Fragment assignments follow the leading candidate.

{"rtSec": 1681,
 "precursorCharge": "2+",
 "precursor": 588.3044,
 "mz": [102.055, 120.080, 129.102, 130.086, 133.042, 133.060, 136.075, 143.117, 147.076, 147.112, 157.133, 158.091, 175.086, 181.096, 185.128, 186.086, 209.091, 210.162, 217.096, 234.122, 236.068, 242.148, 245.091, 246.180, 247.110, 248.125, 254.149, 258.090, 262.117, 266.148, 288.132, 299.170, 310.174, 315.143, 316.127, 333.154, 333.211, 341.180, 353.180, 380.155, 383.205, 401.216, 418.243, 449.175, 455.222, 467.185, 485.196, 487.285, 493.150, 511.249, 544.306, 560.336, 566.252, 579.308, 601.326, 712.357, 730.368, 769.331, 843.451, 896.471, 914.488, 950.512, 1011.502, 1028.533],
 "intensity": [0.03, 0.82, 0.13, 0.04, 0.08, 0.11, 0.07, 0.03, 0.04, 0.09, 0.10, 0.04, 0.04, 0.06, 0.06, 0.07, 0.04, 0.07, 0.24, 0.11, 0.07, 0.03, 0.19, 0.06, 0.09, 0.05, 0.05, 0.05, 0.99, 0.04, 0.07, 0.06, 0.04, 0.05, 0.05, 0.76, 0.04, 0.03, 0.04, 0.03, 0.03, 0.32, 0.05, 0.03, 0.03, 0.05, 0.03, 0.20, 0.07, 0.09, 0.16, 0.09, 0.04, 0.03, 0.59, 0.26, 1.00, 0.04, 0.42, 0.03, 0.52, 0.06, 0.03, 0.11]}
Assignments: Imm-E 102.055, Imm-F 120.080, y1-H2O 129.102, y1-NH3 130.086, y1 147.112, int. AI-CO 157.133, int. NA-CO 158.091, int. AI 185.128, int. NA 186.086, a2 234.122, b2-NH3 245.091, y2 246.180, b2 262.117, int. NAI 299.170, b3-H2O 315.143, b3-NH3 316.127, b3 333.154, y3 333.211, int. PGSV 341.180, y5 487.285, y6 544.306, y7 601.326, y8-H2O 712.357, y8 730.368, y9 843.451, y10-H2O 896.471, y10 914.488, y11 1028.533
Likeliest peptide: FNAIEGGPGSVK
Estimated probability: 0.99
Modified residues: none | Calculated monoisotopic mass: 1174.5982 Da | Matched intensity: 75% | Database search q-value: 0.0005 | Protein match: Filamin-A-like (LOC116305872, A0A6P8IWE9) | Observed mass: 1174.594 Da | Residues the ladder does not order: P8-G9

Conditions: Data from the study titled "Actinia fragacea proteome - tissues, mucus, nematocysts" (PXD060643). The analysed material came from Actinia fragacea. Sample details: extract: SDT buffer protein extract, trypsin digest. Peptides were produced with trypsin as the protease. Fragmentation was carried out by HCD, with Q Exactive HF as the instrument.